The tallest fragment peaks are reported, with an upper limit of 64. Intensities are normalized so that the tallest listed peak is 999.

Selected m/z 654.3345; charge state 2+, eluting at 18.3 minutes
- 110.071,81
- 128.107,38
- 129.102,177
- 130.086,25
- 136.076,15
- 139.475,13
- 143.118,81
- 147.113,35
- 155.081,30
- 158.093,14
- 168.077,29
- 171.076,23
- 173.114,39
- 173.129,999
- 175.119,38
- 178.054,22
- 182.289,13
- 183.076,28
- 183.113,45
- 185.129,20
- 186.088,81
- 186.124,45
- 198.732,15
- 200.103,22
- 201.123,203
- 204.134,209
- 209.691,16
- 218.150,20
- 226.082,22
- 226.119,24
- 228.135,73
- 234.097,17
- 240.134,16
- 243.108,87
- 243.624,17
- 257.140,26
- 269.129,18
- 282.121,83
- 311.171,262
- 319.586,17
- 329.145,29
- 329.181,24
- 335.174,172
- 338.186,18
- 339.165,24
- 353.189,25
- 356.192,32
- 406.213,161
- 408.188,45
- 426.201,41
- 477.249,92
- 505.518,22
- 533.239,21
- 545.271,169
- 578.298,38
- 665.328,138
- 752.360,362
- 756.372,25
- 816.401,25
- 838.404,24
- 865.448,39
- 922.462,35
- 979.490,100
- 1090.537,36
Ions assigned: 173.13 = a2, 752.36 = y8, 311.17 = b3-H2O, 204.13 = y2, 201.12 = b2, 129.10 = y1-H2O, 335.17 = y3, 545.27 = y12-H2O 2+, 406.21 = y4, 665.33 = y7, 979.49 = y11, 477.25 = y5, 243.11 = int(QGG), 186.09 = int(QG), 228.14 = int(VQ), 183.11 = b2-H2O, 186.12 = y2-H2O, 426.20 = b5-NH3, 865.45 = y9, 578.30 = y6, 147.11 = y1, 922.46 = y10, 356.19 = int(QGGI), 130.09 = y1-NH3, 329.18 = b3, 158.09 = int(QG-CO)
Top hit: TVQGGISSTAAMGK
Assignment confidence: 0.99
PTMs: none
Error: -0.5 ppm
Share of listed intensity explained: 77%
Bonds covered: 12 of 13
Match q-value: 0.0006
Observed mass: 1306.654 Da

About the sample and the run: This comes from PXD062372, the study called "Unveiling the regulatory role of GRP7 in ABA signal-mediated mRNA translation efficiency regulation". Species sampled: Arabidopsis thaliana. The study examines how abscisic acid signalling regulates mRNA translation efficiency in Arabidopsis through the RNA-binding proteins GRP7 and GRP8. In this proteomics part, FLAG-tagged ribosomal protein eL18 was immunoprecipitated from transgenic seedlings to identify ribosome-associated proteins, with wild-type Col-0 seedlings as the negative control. Recorded for this sample: material: seedlings, 3 days old; strain: Col-0; genotype: wild type (no FLAG tag); extract: anti-FLAG immunoprecipitate; method: in-gel digest, nanoLC-MS/MS Q Exactive. Proteins were proteolysed with trypsin. The spectra were recorded with HCD fragmentation.